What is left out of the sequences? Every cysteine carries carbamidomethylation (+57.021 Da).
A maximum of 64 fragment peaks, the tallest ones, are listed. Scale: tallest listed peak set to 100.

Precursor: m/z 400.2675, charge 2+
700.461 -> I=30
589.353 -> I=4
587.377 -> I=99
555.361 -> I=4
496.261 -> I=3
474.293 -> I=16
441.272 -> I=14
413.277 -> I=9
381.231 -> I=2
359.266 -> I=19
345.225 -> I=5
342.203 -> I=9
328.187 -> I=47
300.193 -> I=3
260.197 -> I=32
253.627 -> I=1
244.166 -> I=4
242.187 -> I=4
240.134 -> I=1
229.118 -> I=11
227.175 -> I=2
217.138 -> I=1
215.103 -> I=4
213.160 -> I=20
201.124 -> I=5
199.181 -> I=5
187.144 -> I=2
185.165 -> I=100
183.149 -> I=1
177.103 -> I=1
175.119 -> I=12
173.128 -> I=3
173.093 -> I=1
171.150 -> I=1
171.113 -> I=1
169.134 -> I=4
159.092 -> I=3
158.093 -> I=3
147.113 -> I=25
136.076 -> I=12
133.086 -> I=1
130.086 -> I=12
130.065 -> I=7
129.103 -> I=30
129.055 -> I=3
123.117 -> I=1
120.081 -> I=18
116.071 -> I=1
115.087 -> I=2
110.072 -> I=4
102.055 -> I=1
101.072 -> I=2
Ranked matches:
* VILDVLK, 99%
Mods: none; Calculated monoisotopic mass: 798.5215 Da; Error: -1.3 ppm; Intensity explained: 81%; Bonds covered: 6 of 6; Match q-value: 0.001; Source protein: Uncharacterized protein (Tb11.01.6610, Q381T8); Protein's organism: Trypanosoma brucei; Neutral mass: 798.520 Da
Peaks accounted for: 129.103 is y1-18 | 130.086 is y1-17 | 147.113 is y1 | 185.165 is a2 | 199.181 is IL-28 internal | 201.124 is LD-28 internal | 213.160 is b2 | 215.103 is DV internal | 227.175 is IL internal | 229.118 is LD internal | 242.187 is y2-18 | 260.197 is y2 | 328.187 is LDV internal | 342.203 is ILD internal | 359.266 is y3 | 413.277 is a4 | 441.272 is b4 | 474.293 is y4 | 587.377 is y5 | 700.461 is y6

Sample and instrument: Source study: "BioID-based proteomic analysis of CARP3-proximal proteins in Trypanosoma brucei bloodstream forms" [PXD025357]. The sample comes from Trypanosoma brucei. Recorded for this sample: material: cells; time: bloodstream form. The digestion used trypsin. Acquired on Q Exactive. Fragments with a clear isotope pattern were recalculated as singly charged ions.